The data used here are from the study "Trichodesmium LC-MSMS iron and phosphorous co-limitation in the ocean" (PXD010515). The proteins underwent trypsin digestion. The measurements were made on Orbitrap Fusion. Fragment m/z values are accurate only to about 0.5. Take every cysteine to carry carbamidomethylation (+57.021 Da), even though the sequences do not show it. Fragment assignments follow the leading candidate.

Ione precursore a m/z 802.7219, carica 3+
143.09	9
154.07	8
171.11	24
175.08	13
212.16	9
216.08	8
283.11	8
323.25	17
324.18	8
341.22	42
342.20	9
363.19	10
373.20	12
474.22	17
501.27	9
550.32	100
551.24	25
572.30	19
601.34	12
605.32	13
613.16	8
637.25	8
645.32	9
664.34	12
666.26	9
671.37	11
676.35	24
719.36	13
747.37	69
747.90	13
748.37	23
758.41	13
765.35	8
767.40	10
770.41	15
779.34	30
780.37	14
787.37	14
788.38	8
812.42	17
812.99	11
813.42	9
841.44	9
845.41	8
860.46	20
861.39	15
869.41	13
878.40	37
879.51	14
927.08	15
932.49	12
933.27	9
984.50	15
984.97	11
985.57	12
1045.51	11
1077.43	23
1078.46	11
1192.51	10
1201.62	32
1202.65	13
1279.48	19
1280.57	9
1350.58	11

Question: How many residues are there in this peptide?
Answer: Peptide length = 23 residues.

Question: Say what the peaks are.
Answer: 175.08 (y1+ +R); 474.22 (y4+ +AID); 605.32 (y5+ +M); 676.35 (y6+ +A); 747.37 (y7+ +A); 860.46 (y8+ +I); 1077.43 (y10+ +GC); 1192.51 (y11+ +D); 1279.48 (y12+ +S); 1350.58 (y13+ +A); 216.08 (b2+ +NT); 787.37 (b7+); 869.41 (b8-NH3+); 788.38 (b7+ 13C); 1078.46 (y10+ 13C); 1280.57 (y12+ 13C)

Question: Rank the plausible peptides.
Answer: NTPFQQAVVAASDGCIAAMAIDR (prob. 99%)